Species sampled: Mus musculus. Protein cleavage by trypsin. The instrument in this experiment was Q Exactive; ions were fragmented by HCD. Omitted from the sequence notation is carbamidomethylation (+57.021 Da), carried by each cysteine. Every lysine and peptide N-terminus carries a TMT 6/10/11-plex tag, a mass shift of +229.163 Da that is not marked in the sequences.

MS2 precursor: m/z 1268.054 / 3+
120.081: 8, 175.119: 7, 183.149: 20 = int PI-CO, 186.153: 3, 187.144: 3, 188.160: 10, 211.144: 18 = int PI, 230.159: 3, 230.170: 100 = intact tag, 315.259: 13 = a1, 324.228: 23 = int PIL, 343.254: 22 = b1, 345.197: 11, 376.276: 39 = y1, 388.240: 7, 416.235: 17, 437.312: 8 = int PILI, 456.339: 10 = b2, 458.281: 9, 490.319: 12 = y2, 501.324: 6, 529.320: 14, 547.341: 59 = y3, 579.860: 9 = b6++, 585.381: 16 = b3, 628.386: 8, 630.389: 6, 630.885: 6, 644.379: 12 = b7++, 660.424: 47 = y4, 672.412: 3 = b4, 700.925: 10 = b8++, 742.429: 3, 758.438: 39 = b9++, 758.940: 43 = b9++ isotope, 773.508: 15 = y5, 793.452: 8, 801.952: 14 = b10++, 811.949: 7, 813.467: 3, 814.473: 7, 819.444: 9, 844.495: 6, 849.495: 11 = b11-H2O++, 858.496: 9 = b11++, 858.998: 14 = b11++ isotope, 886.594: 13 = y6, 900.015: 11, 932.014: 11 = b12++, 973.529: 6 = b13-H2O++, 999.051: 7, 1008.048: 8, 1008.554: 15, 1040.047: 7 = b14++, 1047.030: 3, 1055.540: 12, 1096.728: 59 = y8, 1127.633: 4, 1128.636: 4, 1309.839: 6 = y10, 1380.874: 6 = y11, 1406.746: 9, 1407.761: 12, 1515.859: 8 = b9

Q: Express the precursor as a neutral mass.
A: Applying (m/z − 1.00728) × 3 yields 3801.140 Da.

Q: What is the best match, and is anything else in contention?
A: LLESKEELDSLM[Oxidation]TDETIANVPILILGNK - 0.99

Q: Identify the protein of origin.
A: Small COPII coat GTPase SAR1B (Sar1b, Q9CQC9), residues 108 to 135.